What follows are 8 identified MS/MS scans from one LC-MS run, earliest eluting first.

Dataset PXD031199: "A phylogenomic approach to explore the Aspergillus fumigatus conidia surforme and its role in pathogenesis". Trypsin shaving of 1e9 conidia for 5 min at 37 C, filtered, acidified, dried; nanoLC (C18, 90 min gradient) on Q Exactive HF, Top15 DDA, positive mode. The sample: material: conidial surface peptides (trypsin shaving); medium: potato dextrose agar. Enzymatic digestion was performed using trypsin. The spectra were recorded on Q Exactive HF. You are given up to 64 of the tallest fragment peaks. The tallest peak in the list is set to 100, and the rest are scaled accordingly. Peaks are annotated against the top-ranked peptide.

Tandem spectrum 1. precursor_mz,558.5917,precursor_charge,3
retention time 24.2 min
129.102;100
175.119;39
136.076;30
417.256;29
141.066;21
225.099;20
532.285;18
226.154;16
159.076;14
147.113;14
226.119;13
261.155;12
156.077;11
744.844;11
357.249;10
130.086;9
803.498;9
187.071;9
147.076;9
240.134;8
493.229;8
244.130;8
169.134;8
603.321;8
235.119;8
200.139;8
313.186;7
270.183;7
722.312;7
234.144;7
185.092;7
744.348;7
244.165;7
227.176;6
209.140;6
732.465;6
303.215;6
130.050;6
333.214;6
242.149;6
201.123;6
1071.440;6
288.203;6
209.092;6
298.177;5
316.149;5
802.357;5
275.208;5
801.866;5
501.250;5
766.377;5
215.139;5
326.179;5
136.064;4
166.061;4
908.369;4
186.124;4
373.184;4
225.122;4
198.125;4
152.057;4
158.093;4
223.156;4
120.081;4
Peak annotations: 175.119 = y1; 136.076 = immonium Y; 417.256 = y4; 532.285 = y5; 159.076 = a2; 744.844 = y13^2+i; 187.071 = b2; 603.321 = y6; 744.348 = y13^2; 303.215 = y2; 1071.440 = b9; 801.866 = y14^2; 766.377 = y7; 908.369 = b8; 158.093 = y1-NH3
What it could be:
  ADGTYREDYADGGKR (prob. 0.90)
Calculated mass: 1672.7441 Da; Precursor error: +5.5 ppm; Bonds covered: 8 of 14; Order not fixed by the main ion series: G3-D8

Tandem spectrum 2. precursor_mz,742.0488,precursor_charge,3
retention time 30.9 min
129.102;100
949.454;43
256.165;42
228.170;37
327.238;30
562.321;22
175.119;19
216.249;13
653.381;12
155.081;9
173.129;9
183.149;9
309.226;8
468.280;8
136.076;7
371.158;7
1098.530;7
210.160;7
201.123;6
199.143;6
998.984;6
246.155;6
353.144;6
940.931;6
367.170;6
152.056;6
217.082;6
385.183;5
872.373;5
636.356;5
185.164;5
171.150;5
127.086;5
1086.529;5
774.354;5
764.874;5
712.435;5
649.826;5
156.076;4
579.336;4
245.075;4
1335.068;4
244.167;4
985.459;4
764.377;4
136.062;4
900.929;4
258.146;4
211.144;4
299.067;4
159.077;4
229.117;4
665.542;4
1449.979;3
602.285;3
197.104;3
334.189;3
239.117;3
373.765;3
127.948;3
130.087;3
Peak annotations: 949.454 = y18^2; 228.170 = b2; 327.238 = b3; 175.119 = y1; 653.381 = y6; 309.226 = b3-H2O; 371.158 = internal PGSE; 210.160 = b2-H2O; 998.984 = y19^2; 246.155 = y2; 940.931 = y18-NH3^2; 636.356 = y6-NH3; 764.874 = y14^2+i; 649.826 = y12^2; 579.336 = y5-NH3; 764.377 = y14^2; 900.929 = y17^2; 211.144 = b2-NH3
What it could be:
  VKVPGSETQSETQAEGPPRAR (prob. 0.90)
Calculated mass: 2223.1244 Da; Precursor error: +0.1 ppm; Bonds covered: 8 of 20; Protein: Vacuolar protein sorting-associated protein IST1 (ALT_7876, A0AAN4PPE2); Location: 363-383; Order not fixed by the main ion series: V1-K2, G5-E7, T8-Q9, S10-E15, G16-R19

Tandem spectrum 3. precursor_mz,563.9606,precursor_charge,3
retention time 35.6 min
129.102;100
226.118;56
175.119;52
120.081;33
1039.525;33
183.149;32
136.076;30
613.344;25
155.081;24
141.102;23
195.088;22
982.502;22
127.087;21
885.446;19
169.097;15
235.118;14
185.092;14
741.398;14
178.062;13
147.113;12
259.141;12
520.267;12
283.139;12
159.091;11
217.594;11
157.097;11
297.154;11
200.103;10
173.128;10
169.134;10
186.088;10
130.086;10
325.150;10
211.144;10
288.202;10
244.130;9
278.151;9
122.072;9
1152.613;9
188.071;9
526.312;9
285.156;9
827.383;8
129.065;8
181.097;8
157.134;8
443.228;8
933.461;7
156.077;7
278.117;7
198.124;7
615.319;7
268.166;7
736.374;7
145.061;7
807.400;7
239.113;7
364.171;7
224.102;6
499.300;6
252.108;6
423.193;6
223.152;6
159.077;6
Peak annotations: 175.119 = y1; 1039.525 = y10; 613.344 = y5; 982.502 = y9; 885.446 = y8; 741.398 = y6; 520.267 = y10^2; 283.139 = internal GPQ; 297.154 = internal PQA; 288.202 = y2; 1152.613 = y11; 526.312 = y4; 443.228 = y8^2; 268.166 = internal PLG; 145.061 = b2; 224.102 = b3-H2O; 423.193 = b5-H2O
What it could be:
  SGPQAPLGPGSQSTHLR (prob. 0.99)
Calculated mass: 1688.8594 Da; Precursor error: +0.3 ppm; Bonds covered: 10 of 16; Order not fixed by the main ion series: S1-G2, P3-P6, G10-S11, T14-H15

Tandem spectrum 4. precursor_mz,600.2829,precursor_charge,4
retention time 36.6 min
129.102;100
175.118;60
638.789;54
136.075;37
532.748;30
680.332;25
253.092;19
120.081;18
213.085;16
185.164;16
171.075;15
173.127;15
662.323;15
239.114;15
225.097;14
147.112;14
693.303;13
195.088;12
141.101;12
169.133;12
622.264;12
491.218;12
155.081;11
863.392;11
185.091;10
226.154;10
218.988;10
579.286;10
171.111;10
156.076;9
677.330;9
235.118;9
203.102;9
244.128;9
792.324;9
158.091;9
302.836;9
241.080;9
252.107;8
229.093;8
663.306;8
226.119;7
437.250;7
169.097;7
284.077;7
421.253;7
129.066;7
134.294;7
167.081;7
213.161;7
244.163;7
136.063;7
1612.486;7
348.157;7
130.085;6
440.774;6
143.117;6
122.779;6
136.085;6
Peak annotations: 175.118 = y1; 638.789 = y12^2; 532.748 = y10^2; 680.332 = b6; 185.164 = a2; 662.323 = b6-H2O; 693.303 = y7; 622.264 = y6; 491.218 = y5; 579.286 = b5; 158.091 = y1-NH3; 663.306 = b6-NH3; 213.161 = b2
What it could be:
  VLDHNTLNNTPDTNRAMGGSDR (prob. 0.90)
Calculated mass: 2397.1091 Da; Precursor error: -2.8 ppm; Bonds covered: 9 of 21; Order not fixed by the main ion series: V1-L2, D3-N5, L7-T10, P11-D12, T13-R15, G18-D21

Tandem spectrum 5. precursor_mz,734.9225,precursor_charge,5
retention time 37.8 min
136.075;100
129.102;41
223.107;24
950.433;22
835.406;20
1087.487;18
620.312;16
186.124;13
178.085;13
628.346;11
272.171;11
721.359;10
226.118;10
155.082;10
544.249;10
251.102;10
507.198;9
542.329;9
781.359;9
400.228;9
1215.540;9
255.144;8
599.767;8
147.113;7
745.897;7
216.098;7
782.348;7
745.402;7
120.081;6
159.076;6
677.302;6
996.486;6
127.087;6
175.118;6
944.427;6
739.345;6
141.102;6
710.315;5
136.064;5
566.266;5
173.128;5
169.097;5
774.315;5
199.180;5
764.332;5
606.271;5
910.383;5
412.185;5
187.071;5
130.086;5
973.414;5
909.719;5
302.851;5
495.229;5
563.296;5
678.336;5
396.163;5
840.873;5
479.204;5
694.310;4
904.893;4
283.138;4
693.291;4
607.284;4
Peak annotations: 136.075 = immonium Y; 223.107 = a2; 950.433 = y9; 835.406 = y8; 1087.487 = y10; 620.312 = y6; 272.171 = y2; 721.359 = y7; 226.118 = internal APG; 155.082 = internal PG; 544.249 = y10^2; 251.102 = b2; 400.228 = y4; 1215.540 = y11; 255.144 = y2-NH3; 599.767 = y11-NH3^2; 216.098 = internal SQ; 159.076 = internal TG; 127.087 = internal PG-CO; 175.118 = y1; 944.427 = b9; 739.345 = y13^2; 141.102 = internal AP-CO; 169.097 = internal AP; 774.315 = b7; 412.185 = internal PGAGE; 187.071 = internal GE; 973.414 = y17^2; 909.719 = y26^3; 563.296 = y5; 396.163 = internal SNGH; 904.893 = y16^2; 283.138 = internal PGAG
What it could be:
  YSQSNGHVAPGAGESGPEHESDYVQHDNTGYGAPR (prob. 0.90)
Calculated mass: 3669.5741 Da; Precursor error: +0.5 ppm; Bonds covered: 16 of 34; Order not fixed by the main ion series: Y1-S2, Q3-H7, V8-A9, P10-E18, E20-D22, Y23-V24, G32-A33

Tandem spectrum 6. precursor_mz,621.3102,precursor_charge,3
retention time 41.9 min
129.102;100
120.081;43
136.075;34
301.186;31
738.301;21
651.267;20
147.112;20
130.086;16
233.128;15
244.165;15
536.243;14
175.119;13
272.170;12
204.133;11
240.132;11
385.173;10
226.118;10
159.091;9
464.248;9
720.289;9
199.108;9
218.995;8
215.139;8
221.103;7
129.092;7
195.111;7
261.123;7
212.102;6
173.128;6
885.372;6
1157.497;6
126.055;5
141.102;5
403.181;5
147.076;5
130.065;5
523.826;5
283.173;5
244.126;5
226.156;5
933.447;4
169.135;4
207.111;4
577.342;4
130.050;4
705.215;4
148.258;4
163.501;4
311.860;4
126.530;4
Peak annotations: 129.102 = y1-H2O; 120.081 = immonium F; 136.075 = immonium Y; 301.186 = y3; 738.301 = b6; 651.267 = b5; 147.112 = y1; 130.086 = y1-NH3; 233.128 = internal YP-CO; 536.243 = b4; 204.133 = y2; 464.248 = y4; 720.289 = b6-H2O; 261.123 = internal YP; 885.372 = b7; 283.173 = y3-H2O
What it could be:
  RTYDDSFSGQKIYPGK (prob. 0.99)
Calculated mass: 1860.9006 Da; Precursor error: +4.4 ppm; Bonds covered: 8 of 15; Order not fixed by the main ion series: R1-D4, S8-I12

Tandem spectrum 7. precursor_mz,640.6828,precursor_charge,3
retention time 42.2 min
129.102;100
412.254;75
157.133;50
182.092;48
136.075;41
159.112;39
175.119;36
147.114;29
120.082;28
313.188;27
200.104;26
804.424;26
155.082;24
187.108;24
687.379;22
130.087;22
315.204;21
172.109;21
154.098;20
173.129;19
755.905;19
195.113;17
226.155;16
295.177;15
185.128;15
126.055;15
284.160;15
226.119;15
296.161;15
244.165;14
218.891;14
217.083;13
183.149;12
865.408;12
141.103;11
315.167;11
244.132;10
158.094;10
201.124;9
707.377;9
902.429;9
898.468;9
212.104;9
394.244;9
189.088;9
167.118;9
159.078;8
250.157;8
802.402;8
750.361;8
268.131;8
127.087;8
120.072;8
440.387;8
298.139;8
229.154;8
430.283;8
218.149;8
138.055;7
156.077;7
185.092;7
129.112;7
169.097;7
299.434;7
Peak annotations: 182.092 = b2-H2O; 175.119 = y1; 313.188 = b3; 200.104 = b2; 804.424 = y15^2; 687.379 = y6; 172.109 = a2; 755.905 = y14^2; 295.177 = b3-H2O; 296.161 = b3-NH3; 158.094 = y1-NH3; 707.377 = y13^2; 802.402 = y7; 430.283 = y4
What it could be:
  QALPPSTPARVDQEALAR (prob. 0.90)
Calculated mass: 1919.0225 Da; Precursor error: +2.1 ppm; Bonds covered: 8 of 17; Order not fixed by the main ion series: Q1-A2, S6-V11, Q13-E14, A15-A17

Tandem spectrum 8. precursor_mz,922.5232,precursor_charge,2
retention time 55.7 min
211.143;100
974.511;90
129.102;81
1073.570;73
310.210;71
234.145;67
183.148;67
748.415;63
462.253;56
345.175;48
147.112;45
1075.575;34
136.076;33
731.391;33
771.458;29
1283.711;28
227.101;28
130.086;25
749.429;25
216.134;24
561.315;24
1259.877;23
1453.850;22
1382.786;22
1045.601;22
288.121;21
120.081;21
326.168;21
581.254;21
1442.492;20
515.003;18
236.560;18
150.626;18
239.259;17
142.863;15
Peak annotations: 211.143 = internal PL; 974.511 = b9; 129.102 = y1-H2O; 1073.570 = b10; 310.210 = internal VPL; 234.145 = y2; 183.148 = internal PL-CO; 748.415 = b7; 462.253 = y4; 345.175 = y3-H2O; 147.112 = y1; 731.391 = b7-NH3; 771.458 = y7; 1283.711 = b12; 227.101 = internal PE; 130.086 = y1-NH3; 216.134 = y2-H2O; 561.315 = y5; 1382.786 = b13; 326.168 = internal VPE
What it could be:
  GHRIANVPEVPLVVESK (prob. 0.90)
Calculated mass: 1843.0316 Da; Precursor error: +0.1 ppm; Bonds covered: 7 of 16; Order not fixed by the main ion series: G1-V7, P8-E9, P11-L12, V14-E15